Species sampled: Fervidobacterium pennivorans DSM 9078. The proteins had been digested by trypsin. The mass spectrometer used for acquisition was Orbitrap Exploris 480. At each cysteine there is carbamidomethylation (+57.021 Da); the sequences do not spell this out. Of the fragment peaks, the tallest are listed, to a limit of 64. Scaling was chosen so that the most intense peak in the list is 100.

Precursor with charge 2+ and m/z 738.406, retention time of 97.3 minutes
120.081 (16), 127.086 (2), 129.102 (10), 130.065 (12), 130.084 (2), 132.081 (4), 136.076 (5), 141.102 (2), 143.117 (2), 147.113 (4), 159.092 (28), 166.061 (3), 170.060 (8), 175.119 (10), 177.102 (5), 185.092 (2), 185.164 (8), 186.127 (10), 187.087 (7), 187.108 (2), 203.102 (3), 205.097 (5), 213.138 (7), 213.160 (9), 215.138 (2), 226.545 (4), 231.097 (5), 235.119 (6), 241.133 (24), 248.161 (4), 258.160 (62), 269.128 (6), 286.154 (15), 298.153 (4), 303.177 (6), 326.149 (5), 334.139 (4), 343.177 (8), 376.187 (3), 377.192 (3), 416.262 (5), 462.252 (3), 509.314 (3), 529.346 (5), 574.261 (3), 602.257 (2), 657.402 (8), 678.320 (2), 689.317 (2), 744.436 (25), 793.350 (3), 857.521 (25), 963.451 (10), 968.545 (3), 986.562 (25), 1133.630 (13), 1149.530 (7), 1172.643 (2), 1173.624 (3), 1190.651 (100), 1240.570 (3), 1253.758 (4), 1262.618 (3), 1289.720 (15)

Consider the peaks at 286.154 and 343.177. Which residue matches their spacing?
Between the peaks lies a gap of 57.023, matching glycine (G), for which the residue mass is 57.021.

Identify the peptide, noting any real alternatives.
WVGFELSQLIQR
Confidence: very strong
Not ruled out: none

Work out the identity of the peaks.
{"120.08": "immonium F", "159.09": "immonium W", "175.12": "y1", "177.10": "internal GF-CO", "205.10": "internal GF", "258.16": "a2", "286.15": "b2", "303.18": "y2", "334.14": "internal GFE", "343.18": "b3", "416.26": "y3", "529.35": "y4", "657.40": "y5", "744.44": "y6", "857.52": "y7", "968.55": "y8-H2O", "986.56": "y8", "1133.63": "y9", "1172.64": "y10-H2O", "1173.62": "b10", "1190.65": "y10", "1289.72": "y11"}
Probably co-isolated: VIIWGIDEWSTR/2 at m/z 737.89, with b2 213.16, y5 678.32, y6 793.35, y8 963.45, y9 1149.53, y10 1262.62